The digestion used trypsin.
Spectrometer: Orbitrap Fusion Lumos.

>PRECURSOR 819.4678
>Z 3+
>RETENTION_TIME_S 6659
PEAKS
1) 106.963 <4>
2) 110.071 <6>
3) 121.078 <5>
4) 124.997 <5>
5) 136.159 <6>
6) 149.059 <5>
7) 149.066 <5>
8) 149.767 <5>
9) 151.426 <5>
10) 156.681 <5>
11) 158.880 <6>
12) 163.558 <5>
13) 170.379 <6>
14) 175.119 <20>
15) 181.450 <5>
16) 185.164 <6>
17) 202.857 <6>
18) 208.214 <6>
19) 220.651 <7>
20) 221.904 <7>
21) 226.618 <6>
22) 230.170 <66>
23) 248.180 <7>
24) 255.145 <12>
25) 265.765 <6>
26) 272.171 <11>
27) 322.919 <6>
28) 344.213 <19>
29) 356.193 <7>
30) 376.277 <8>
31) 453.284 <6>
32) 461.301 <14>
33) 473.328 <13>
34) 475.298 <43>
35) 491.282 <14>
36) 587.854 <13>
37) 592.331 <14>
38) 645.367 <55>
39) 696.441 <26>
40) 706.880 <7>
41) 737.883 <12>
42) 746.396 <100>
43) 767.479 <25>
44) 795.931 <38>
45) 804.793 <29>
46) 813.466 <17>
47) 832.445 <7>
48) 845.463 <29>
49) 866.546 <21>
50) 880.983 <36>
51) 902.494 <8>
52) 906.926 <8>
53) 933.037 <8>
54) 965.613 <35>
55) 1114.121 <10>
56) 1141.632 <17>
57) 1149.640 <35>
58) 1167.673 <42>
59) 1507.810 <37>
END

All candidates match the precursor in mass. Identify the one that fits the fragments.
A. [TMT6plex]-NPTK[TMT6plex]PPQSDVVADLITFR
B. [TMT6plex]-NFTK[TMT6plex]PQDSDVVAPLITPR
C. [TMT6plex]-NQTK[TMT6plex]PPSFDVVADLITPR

Candidate B, [TMT6plex]-NFTK[TMT6plex]PQDSDVVAPLITPR. How many b and y ions does each candidate match? 3 for A, 19 for B and 4 for C.

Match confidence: 0.99
Peak identities: 746.396: b9++; 230.170: tag ion; 645.367: b7++; 475.298: b4++; 1167.673: y11; 795.931: b10++; 1507.810: y14; 880.983: b12++; 965.613: y9; 845.463: b11++; 696.441: y6; 767.479: y7; 866.546: y8; 175.119: y1; 344.213: b1; 813.466: parent-H2O+++; 491.282: b2; 592.331: b3; 587.854: b6++; 737.883: b9-NH3++; 255.145: y2-NH3; 272.171: y2; 933.037: y15++; 356.193: y3-NH3